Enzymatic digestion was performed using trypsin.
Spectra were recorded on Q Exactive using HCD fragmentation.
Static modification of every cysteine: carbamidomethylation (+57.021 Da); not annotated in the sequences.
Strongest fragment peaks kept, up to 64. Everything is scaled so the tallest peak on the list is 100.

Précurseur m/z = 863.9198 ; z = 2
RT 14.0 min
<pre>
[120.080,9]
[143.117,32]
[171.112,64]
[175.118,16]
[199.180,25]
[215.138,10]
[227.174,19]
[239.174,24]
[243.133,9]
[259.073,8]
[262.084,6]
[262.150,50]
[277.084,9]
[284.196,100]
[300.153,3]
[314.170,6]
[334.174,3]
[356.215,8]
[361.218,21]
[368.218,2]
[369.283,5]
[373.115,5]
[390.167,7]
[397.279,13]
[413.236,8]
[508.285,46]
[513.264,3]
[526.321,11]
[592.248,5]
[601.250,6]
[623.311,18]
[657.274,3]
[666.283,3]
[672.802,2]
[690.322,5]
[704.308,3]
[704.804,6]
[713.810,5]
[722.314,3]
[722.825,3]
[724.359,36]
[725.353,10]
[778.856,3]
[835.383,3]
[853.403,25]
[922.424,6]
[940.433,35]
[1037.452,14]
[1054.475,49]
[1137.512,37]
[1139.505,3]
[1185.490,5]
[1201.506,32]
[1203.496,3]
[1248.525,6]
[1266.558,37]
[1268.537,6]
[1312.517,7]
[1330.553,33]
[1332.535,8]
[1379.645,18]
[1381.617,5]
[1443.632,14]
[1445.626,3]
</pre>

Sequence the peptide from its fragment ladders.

The precursor has m/z 863.9198 and charge 2+, which gives a neutral mass of 1725.825 Da.

Start at 19.018 (water plus a proton) and follow the y series from the C-terminus:
y1 175.118: +156.100 = R
y2 262.150: +87.032 = S
y3 361.218: +99.068 = V
y4 508.285: +147.067 = F
y5 623.311: +115.026 = D
y6 724.359: +101.048 = T
y7 853.403: +129.044 = E
y8 940.433: +87.030 = S
y9 1054.475: +114.042 = N
y10 1201.506: +147.031 = M(+15.99)
y11 1330.553: +129.047 = E
y12 1443.632: +113.079 = L/I
Interval from the last y ion to the full peptide (MH+): 283.20 = a gap that this step does not resolve

b series, read from the N-terminus, beginning at a proton (1.007):
b2 171.112: +170.105 = a gap that may be A + V, or G + L/I (this step gives no order)
b3 284.196: +113.084 = L/I
b4 397.279: +113.083 = L/I
b5 526.321: +129.042 = E

Partial sequence: (170.105 Da)LLEM[+15.9949]NSETDFVSR. Mass does not tell L from I, so L stands for either.

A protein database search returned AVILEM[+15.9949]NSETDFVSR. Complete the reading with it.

Gap 170.105 -> AV (170.106)
Peptide mass: 1725.824 Da (calculated).

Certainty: confident
Peak identities:
b3 284.196
b2 171.112
y2 262.150
y9 1054.475
y4 508.285
y10-CH4SO 1137.512
y11-CH4SO 1266.558
y6 724.359
y8 940.433
y11 1330.553
a2 143.117
y10 1201.506
y7 853.403
IL-CO internal 199.180
y3 361.218
IL internal 227.174
y5 623.311
y12-CH4SO 1379.645
y1 175.118
y12 1443.632
y9-NH3 1037.452
b4 397.279
b5 526.321
LE-CO internal 215.138
EM[+15.9949] internal 277.084
imm(F) 120.080
LE internal 243.133
ILE internal 356.215
EM[+15.9949]-H2O internal 259.073
LEM[+15.9949] internal 390.167
M[+15.9949]N internal 262.084
y8-H2O 922.424
a4 369.283
y10-H2O²⁺ 592.248
y12-NH3²⁺ 713.810
y13²⁺ 778.856
y7-H2O 835.383
FVS internal 334.174